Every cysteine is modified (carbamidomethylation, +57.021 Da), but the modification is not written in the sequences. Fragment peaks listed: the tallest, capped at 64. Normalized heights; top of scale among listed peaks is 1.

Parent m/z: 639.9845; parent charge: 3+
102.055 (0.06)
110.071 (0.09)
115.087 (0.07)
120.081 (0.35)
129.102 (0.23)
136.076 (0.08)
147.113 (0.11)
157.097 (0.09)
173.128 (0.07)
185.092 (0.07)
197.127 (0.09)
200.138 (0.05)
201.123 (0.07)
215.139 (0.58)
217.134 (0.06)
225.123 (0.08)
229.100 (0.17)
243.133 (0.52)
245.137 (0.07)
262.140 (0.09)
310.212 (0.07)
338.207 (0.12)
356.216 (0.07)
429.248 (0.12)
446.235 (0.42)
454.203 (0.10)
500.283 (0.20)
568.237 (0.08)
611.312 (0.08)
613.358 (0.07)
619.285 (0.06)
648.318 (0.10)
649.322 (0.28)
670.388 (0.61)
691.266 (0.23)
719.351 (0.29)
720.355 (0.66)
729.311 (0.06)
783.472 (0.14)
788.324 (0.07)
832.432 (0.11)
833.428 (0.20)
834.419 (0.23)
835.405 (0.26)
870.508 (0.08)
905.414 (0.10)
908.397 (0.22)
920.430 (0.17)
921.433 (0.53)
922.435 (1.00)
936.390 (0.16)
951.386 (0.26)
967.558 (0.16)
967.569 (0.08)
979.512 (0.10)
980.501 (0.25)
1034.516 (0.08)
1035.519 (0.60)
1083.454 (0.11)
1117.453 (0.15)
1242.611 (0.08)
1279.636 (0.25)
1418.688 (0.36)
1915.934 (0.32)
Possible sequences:
1. SPFKESCDPSLGLAGPGAK: 0.99
Mods: only the fixed ones | Formula: C83H132N22O28S | Monoisotopic mass: 1916.9302 Da | Backbone bonds with an ion: 9 of 18 | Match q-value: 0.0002 | Order not fixed by the main ion series: S1-P2, F3-S6, C7-D8, G12-L13, G15-A18
Labelled peaks:
mz,ion
147.113,y1
429.248,y5
500.283,y6
670.388,y8
783.472,y9
870.508,y10
967.558,y11
1242.611,y13
185.092,b2
951.386,b8
568.237,b10^2+
129.102,y1-H2O
200.138,y2-H2O
201.123,y2-NH3
1117.453,b10-H2O
157.097,a2
102.055,imm. E
120.081,imm. F

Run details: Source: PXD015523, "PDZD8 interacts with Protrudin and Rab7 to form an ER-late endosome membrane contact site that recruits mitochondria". The sample was sourced from Homo sapiens. Experimental condition: strain: HCT116; material: cells; treatment: DSP crosslinking; extract: immunoprecipitation, on-bead tryptic digest. Protease used: trypsin. Instrument | Q Exactive Plus. Fragment peaks have been charge-reduced to 1+ wherever their charge could be determined.